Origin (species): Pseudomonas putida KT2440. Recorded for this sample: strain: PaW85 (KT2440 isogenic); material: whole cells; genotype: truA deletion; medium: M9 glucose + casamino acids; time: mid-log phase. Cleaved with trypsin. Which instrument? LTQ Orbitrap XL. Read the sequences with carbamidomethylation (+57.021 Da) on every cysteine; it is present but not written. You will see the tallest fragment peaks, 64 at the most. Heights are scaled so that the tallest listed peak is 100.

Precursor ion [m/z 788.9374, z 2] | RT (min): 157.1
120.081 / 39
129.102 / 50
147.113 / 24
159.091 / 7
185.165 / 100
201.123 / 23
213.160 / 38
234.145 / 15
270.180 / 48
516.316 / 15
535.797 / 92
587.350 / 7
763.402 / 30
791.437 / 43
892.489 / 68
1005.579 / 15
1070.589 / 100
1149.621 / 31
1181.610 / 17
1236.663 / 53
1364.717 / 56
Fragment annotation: [(147.113, "y1"), (516.316, "y6"), (587.350, "y7"), (791.437, "y9"), (892.489, "y10"), (1005.579, "y11"), (1149.621, "y13"), (1236.663, "y14"), (1364.717, "y16"), (213.160, "b2"), (270.180, "b3"), (129.102, "y1-H2O"), (201.123, "y2-NH3"), (185.165, "a2"), (120.081, "imm. F")]
Suggested sequence: VIGASGSLTGFAGGLAAK
Match confidence: 99%
Modifications: none; Molecular formula: C70H117N19O22; Protein: Methylated-DNA--protein-cysteine methyltransferase (ogt, Q88II2); Location: 133-150; Protein's organism: Pseudomonas putida; Measured neutral mass: 1575.860 Da; Residues the ladder does not order: V1-I2, G6-S7, G10-F11, G13-A17